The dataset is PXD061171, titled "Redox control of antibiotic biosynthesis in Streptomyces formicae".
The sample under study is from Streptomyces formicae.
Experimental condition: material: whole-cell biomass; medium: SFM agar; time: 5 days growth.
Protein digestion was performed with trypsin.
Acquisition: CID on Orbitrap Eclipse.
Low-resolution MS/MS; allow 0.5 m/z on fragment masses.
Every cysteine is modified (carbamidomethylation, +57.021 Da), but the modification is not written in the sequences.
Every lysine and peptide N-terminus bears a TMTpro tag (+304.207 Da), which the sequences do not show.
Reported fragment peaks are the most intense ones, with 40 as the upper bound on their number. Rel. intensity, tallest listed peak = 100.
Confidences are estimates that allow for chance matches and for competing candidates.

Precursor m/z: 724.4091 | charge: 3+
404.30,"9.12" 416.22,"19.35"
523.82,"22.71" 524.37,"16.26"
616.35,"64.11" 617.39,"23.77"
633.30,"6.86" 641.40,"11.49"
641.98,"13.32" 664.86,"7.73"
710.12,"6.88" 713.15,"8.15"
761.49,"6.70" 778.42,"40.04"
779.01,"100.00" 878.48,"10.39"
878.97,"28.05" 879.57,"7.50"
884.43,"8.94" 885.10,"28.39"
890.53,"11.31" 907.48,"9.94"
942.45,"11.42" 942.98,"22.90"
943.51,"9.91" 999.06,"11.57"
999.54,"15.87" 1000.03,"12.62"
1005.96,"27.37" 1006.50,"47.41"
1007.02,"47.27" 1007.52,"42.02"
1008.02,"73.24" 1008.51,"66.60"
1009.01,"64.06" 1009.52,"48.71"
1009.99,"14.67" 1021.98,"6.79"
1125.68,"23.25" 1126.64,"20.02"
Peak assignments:
404.30 → b1+
416.22 → y4+
523.82 → b8++
616.35 → y6+
617.39 → y6+ M+1
633.30 → b4+
641.40 → y12++
664.86 → b11++
761.49 → b6+
778.42 → b13++
878.97 → b15++
884.43 → y18++
890.53 → b7+
907.48 → b16++
942.98 → b17++
999.54 → b18++
1125.68 → y11+
1126.64 → y11+ M+1
Suggested sequence: VGTAGAERPALLDAEGALR - 99%
Mods: only the fixed ones; Chemical formula: C87[13C]7H160N26[15N]2O30; Calculated monoisotopic mass: 2170.2031 Da; Precursor mass error: +1.1 ppm; Protein match: 2-hydroxyhepta-2,4-diene-1,7-dioate isomerase (KY5_3012c, A0A291Q8A1); Protein positions: 6-24; Species: Streptomyces formicae; Observed mass: 2170.205 Da